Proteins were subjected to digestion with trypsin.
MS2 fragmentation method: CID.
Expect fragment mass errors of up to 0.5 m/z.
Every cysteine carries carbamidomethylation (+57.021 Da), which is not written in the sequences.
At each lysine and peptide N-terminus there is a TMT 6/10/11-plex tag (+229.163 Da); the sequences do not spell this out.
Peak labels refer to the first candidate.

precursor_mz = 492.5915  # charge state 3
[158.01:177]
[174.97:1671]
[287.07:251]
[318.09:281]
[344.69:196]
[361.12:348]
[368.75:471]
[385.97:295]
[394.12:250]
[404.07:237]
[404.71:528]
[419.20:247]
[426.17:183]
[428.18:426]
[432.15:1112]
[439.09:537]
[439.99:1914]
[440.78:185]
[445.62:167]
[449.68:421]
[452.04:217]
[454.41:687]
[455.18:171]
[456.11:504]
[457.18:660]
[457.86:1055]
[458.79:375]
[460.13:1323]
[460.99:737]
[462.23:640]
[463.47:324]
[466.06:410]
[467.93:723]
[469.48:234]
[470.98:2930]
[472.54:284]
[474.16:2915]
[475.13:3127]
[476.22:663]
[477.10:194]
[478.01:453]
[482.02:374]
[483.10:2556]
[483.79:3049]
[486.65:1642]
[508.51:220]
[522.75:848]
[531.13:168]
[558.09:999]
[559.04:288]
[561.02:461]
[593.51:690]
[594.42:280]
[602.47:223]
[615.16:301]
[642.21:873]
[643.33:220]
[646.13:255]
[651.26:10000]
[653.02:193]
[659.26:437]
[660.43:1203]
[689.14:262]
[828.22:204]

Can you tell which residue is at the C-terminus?
Arginine (R)

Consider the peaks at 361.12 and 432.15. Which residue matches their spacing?
The gap is 71.03, which matches alanine (A), residue mass 71.04.

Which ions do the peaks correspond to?
y1 = 174.97 | y3 = 361.12 | y4 = 432.15 | b3 = 659.26 | b6^2 = 522.75 | b7^2 = 558.09 | b9^2 = 651.26 | b9-H2O^2 or b3-NH3 = 642.21 | parent-H2O^3 = 486.65

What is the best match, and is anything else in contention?
RLCQQEAADR (0.99)

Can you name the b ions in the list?
b3, b6, b7 and b9.

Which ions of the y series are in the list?
y1, y3 and y4.